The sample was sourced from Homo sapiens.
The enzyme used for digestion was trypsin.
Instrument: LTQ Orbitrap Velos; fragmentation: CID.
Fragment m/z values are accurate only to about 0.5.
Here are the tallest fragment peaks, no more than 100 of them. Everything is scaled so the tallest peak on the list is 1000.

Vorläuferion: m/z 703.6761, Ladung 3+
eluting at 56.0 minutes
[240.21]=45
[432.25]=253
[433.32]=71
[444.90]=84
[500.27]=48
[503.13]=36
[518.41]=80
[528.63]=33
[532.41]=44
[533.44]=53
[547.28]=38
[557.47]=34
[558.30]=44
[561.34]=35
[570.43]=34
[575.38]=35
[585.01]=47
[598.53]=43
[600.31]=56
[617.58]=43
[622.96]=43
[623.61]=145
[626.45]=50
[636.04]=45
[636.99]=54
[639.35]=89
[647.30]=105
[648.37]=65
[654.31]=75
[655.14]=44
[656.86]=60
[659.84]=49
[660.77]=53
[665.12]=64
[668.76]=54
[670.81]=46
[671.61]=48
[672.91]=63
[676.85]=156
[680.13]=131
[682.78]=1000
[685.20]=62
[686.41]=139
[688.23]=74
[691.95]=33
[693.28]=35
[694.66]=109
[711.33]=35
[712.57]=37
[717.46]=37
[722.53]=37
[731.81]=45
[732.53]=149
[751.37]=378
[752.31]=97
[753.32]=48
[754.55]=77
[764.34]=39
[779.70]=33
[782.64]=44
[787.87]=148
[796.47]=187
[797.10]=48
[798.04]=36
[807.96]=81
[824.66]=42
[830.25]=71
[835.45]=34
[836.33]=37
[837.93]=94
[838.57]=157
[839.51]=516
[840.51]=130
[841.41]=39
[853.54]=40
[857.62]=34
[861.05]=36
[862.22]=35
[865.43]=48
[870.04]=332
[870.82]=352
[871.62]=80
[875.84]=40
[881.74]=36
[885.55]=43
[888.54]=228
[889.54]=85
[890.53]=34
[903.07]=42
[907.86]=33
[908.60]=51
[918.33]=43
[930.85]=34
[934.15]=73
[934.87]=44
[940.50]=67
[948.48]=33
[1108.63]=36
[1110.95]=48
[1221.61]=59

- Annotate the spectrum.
  y4: 432.25
y5 +D: 547.28
y7 +GF: 751.37
y8 +H: 888.54
y8^2+: 444.90
y10^2+ +NI: 558.30
y13^2+ +SLM[Oxidation]: 731.81
y14^2+ +E: 796.47
y15^2+ +F: 870.04
b5: 647.30
b10: 1221.61
b11^2+ +H: 680.13
b14^2+ +GFD: 839.51
b4-H2O: 500.27
y14-NH3^2+ or y14-H2O^2+: 787.87
y4 isotope: 433.32
y7 isotope: 752.31
y8 isotope: 889.54

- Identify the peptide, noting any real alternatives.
  [Acetyl]-AEKFESLM[Oxidation]NIHGFDLGSR
Reliability: very high, 99%
Competing matches: -

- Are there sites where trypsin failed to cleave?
  Missed cleavages: 1; C-terminal to K3.

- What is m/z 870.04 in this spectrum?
  The ion y15^2+ gives the peak at m/z 870.04; it corresponds to the last 15 residues (FESLMNIHGFDLGSR), charge 2+.